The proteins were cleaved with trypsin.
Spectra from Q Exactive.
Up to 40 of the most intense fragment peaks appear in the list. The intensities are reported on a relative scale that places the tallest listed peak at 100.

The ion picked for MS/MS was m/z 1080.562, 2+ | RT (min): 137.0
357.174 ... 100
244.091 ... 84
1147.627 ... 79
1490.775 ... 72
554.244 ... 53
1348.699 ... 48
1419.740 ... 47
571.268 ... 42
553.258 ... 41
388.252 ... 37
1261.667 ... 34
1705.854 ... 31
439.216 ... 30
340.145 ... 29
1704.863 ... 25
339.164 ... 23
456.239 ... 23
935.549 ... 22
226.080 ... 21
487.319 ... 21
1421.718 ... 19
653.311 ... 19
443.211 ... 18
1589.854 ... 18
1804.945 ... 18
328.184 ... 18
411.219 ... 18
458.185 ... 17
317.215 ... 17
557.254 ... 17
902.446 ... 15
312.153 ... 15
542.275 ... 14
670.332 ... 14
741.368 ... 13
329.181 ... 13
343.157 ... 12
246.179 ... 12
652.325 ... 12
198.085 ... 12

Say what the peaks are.
226.080 -> b2-H2O; 244.091 -> b2; 246.179 -> y2; 317.215 -> y3; 328.184 -> internal-DIV; 329.181 -> a3; 339.164 -> b3-H2O; 340.145 -> b3-NH3; 357.174 -> b3; 388.252 -> y4; 439.216 -> b4-NH3; 443.211 -> internal-DIVD; 456.239 -> b4; 487.319 -> y5; 553.258 -> b5-H2O; 554.244 -> b5-NH3; 571.268 -> b5; 652.325 -> b6-H2O; 653.311 -> b6-NH3; 670.332 -> b6; 741.368 -> b7; 935.549 -> y9; 1147.627 -> y11; 1261.667 -> y12; 1348.699 -> y13; 1419.740 -> y14; 1490.775 -> y15; 1704.863 -> y17; 1705.854 -> y17 13C

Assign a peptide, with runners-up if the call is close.
QDIVDVAASNPDFSTLVAAVK
P(correct): 99%

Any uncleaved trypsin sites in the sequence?
It has none.

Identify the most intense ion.
m/z 357.174, ion b3, the first 3 residues (QDI), charge 1+.

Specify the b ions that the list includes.
b2, b3, b4, b5, b6 and b7.